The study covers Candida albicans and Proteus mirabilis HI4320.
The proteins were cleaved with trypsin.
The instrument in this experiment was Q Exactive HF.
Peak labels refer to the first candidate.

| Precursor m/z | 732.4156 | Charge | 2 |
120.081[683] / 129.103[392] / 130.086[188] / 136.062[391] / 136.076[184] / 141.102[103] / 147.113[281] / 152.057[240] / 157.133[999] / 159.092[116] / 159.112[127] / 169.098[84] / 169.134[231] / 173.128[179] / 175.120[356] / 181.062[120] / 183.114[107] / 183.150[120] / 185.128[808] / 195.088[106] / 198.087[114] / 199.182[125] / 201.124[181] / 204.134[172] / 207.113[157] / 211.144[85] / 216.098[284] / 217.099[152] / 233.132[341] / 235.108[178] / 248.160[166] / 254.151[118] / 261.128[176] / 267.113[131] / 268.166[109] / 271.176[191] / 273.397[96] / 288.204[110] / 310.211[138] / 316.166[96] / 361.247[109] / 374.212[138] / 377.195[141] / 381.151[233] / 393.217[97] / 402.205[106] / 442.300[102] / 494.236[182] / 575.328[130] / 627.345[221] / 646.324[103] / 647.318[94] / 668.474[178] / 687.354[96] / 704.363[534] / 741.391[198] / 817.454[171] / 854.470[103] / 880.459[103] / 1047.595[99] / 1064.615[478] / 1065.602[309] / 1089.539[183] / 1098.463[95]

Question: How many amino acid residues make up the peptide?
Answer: 13 residues.

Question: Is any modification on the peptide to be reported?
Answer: No, none to report.

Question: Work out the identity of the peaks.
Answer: 147.11 y_1 +K; 248.16 y_2 +T; 361.25 y_3 +I; 627.35 y_5 +HE; 741.39 y_6 +N; 854.47 y_7 +L; 1064.62 y_9 +PL; 185.13 b_2 +AL; 129.10 y_1-H2O; 130.09 y_1-NH3; 1047.60 y_9-NH3; 254.15 b_3-H2O; 157.13 a_2; 381.15 internal NHE; 494.24 internal LNHE; 575.33 internal PLLNH

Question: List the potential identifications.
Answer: {"ALSQPLLNHEITK": "99%"}

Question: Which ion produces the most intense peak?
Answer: The peak at m/z 157.133 is the ion a_2, which here means the first 2 residues (AL), charge 1+, minus CO.

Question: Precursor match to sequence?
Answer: Referenced to the computed m/z of 732.4145, the error is +1.5 ppm.

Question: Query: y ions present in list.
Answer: y1, y2, y3, y5, y6, y7 and y9.